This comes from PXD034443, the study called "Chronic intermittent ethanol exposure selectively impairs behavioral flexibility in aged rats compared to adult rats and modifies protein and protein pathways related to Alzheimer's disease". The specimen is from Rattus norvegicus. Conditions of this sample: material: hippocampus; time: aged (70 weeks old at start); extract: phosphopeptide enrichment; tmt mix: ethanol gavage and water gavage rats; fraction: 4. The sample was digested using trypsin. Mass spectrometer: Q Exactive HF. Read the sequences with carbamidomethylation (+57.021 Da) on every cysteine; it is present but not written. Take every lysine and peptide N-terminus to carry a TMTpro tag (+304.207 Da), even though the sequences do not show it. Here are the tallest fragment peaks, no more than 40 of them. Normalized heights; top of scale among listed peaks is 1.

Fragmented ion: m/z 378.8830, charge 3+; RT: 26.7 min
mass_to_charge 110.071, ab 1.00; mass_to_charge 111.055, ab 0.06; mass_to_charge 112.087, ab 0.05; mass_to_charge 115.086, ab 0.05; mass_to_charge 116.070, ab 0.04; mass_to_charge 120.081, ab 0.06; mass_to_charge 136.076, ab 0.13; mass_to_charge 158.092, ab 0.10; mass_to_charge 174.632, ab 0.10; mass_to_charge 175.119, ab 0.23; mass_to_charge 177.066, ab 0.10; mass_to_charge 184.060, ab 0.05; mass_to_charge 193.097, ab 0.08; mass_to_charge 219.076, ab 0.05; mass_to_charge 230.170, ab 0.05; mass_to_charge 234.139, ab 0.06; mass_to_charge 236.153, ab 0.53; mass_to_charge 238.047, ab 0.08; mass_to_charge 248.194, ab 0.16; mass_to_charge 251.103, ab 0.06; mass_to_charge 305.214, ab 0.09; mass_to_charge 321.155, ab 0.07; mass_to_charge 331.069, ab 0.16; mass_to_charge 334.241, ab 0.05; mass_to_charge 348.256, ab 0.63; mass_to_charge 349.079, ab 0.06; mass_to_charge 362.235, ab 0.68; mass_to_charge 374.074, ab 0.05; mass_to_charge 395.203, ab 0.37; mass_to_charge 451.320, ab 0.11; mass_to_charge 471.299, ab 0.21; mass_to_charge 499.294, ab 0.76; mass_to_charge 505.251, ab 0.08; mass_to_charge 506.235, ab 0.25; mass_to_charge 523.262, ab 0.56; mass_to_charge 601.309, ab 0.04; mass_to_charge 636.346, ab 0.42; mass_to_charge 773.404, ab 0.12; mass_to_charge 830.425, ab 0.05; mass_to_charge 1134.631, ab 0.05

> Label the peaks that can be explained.
175.12: y1 +R
395.20: y3 +GY
523.26: y4 +Q
636.35: y5 +L
773.40: y6 +H
362.24: b1 +G
499.29: b2 +H
158.09: y1-NH3
321.16: y2-NH3
505.25: y4-H2O
506.24: y4-NH3
334.24: a1
471.30: a2
1134.63: precursor
110.07: immonium H
112.09: immonium R-NH3
136.08: immonium Y
305.21: whole tag

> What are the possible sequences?
GHLQGYR (0.99)

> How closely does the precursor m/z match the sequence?
The error is +0.5 ppm relative to the theoretical m/z of 378.8828.

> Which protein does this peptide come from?
Neuronal cell adhesion molecule (Nrcam, P97686), residues 876 to 882; number of other genes with the same peptide: 4.

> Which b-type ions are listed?
b1 and b2.

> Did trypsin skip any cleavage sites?
Missed sites: 0.